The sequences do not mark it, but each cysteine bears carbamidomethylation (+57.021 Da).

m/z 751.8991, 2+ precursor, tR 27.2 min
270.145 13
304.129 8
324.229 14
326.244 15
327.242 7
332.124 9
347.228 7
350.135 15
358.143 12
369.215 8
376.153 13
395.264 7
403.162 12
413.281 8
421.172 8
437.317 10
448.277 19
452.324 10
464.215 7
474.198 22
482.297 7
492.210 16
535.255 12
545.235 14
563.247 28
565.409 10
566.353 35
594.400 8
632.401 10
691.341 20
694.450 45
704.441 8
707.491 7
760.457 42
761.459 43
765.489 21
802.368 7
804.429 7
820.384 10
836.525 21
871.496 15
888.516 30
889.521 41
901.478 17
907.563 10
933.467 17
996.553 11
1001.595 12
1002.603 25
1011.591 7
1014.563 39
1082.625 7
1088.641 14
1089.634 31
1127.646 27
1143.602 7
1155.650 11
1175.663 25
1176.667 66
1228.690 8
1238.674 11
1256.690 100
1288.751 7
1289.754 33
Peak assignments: 376.153 y3 +EPM, 1011.591 y9, 1082.625 y10 +A, 350.135 b3 +EGY, 421.172 b4 +A, 492.210 b5 +A, 563.247 b6 +A, 691.341 b7 +K, 901.478 b9 +PI, 1014.563 b10 +I, 1127.646 b11 +L, 1256.690 b12 +E, 358.143 y3-18, 332.124 b3-18, 403.162 b4-18, 474.198 b5-18, 545.235 b6-18, 996.553 b10-18, 1238.674 b12-18, 464.215 a5, 535.255 a6, 1228.690 a12, 324.229 internal PII, 452.324 internal KPII, 566.353 internal PIILE
Plausible peptides: {"EGYAAAKPIILEPM": "99%"}
Modifications: none
Bonds covered: 9 of 13
Species: Myxococcus xanthus
Observed mass: 1501.784 Da
Termini: one end was not made by the enzyme
Order not fixed by the main ion series: E1-Y3, P8-I9, P13-M14

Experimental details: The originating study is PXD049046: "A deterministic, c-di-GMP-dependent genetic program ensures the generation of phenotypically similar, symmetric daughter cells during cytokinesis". Source species: Myxococcus xanthus. The sample: material: cells; treatment: biotin 100 µM and cephalexin 35 µg/ml; time: 4 h; medium: 1% CTT liquid medium; extract: streptavidin enrichment of biotinylated proteins, on-bead tryptic digest. Digestion enzyme: trypsin. Instrument: Orbitrap Exploris 480; fragmentation: HCD.